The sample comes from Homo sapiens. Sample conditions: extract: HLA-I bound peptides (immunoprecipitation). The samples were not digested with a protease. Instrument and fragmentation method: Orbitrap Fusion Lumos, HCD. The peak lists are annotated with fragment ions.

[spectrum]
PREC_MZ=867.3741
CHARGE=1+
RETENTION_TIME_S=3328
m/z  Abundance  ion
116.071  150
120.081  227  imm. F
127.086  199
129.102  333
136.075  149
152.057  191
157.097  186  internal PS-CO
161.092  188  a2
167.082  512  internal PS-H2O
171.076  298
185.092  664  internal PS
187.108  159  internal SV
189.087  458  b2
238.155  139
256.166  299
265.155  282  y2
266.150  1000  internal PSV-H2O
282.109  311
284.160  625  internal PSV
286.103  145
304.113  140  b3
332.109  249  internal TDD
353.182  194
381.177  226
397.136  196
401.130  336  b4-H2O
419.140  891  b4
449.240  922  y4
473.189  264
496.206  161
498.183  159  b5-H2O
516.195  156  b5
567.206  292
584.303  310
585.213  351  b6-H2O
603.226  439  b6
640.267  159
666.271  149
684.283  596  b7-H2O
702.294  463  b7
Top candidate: STDDPSVF
Posterior probability: 0.99
Mods: none
Monoisotopic mass: 866.3658 Da
Share of listed intensity explained: 68%
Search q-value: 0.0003
Organism: Homo sapiens
Precursor neutral mass: 866.367 Da
Residues whose order the peaks leave open: S1-T2